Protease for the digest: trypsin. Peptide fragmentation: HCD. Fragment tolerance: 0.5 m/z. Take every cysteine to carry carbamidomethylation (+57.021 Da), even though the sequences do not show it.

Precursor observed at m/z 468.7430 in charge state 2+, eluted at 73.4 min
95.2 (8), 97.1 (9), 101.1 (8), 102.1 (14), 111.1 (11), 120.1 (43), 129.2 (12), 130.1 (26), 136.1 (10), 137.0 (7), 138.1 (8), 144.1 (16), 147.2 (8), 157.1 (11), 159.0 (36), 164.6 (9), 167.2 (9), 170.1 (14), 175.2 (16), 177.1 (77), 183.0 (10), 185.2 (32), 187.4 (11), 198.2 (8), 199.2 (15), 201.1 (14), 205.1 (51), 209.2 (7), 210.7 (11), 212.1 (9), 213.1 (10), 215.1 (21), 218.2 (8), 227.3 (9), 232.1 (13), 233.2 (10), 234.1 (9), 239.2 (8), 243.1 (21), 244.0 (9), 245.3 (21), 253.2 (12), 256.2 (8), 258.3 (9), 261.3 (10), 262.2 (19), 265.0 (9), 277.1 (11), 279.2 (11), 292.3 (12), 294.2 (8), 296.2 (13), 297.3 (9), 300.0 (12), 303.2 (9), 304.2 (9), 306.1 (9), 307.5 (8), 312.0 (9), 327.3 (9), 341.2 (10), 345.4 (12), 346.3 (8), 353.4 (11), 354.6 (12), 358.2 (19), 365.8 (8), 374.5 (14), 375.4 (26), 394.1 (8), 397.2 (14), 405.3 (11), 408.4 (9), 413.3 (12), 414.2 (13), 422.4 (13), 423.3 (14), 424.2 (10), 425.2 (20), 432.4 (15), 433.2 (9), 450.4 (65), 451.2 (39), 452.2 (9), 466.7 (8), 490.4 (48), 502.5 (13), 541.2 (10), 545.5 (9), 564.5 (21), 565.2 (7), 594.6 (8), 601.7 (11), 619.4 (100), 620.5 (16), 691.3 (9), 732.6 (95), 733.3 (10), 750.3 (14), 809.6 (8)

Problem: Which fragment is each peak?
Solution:
- y1 +R, 175.2
- y2 +S, 262.2
- y3 +L, 375.4
- y4 +D, 490.4
- y5 +E, 619.4
- y6 +L, 732.6
- b2 +GF, 205.1
- a2, 177.1
- immonium F, 120.1
- y5 isotope, 620.5

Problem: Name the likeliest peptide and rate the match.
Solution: GFLEDLSR
Confidence: 99%
Not ruled out: none

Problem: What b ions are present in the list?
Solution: b2.

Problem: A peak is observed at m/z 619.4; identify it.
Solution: The signal at m/z 619.4 is annotated y5: the last 5 residues (EDLSR), charge 1+.

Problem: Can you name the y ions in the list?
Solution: y1, y2, y3, y4, y5 and y6.

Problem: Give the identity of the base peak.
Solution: The ion observed at m/z 619.4 is y5. It represents the last 5 residues (EDLSR), charge 1+.